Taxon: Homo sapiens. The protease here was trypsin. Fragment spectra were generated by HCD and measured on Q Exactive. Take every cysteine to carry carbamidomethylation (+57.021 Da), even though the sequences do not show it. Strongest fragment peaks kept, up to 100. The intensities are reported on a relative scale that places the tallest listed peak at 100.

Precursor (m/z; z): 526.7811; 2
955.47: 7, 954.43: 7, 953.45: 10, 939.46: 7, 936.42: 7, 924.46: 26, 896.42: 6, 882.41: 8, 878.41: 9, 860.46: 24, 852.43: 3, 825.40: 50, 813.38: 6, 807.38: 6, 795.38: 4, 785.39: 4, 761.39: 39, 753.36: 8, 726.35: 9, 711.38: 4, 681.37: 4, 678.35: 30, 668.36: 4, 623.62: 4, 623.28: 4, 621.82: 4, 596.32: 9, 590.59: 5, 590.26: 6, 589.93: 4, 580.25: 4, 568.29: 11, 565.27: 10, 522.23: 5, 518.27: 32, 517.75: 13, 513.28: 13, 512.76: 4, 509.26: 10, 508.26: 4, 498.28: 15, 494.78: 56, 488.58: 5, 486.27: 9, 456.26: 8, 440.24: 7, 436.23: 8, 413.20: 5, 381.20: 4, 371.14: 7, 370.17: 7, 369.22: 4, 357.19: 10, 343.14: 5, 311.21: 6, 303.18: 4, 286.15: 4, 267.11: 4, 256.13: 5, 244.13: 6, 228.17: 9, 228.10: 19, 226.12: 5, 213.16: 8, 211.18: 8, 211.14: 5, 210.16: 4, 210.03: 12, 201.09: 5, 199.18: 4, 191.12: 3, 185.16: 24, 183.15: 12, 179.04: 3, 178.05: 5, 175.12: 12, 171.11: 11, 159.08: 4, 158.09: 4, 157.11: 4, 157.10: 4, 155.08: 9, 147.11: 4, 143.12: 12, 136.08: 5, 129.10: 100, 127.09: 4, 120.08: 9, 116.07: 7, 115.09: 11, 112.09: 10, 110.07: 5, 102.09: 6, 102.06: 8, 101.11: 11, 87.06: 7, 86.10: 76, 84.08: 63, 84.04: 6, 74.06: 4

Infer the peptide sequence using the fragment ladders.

The uncharged mass of the precursor at m/z 526.7811 (2+) is 1051.548 Da.

Starting from water plus a proton (19.018), the y series reads from the C-terminus:
y1 175.12: +156.10 = R
y3 436.23: +261.11 = tentatively F + N, order unknown
y4 565.27: +129.04 = E
y5 678.35: +113.08 = L/I
y6 825.40: +147.05 = M(+15.99)
y7 924.46: +99.06 = V
Delta (MH+ - last y): 128.09 = K

Partial sequence: KVM(ox)LE[gap 261.11]R. L = Leu or Ile.

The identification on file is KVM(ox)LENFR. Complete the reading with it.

Gap 261.11 -> NF (261.111)
Calculated mass 1051.548 Da; observed 1051.548 Da.

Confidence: confident, 99%
Fragment annotation:
86.10	imm(L/I)
84.08	imm(K-NH3)
494.78	precursor-CH4SO++
825.40	y6
761.39	y6-CH4SO
518.27	precursor-NH3++
678.35	y5
924.46	y7
860.46	y7-CH4SO
175.12	y1
101.11	a1
357.19	b6-H2O++
565.27	y4
112.09	imm(R-NH3)
228.17	b2
120.08	imm(F)
102.06	imm(E)
436.23	y3
87.06	imm(N)
807.38	y6-H2O
84.04	imm(E-H2O)
311.21	b3-CH4SO
211.14	b2-NH3
413.20	y6++
210.16	b2-H2O
381.20	y6-CH4SO++
157.11	y1-H2O
158.09	y1-NH3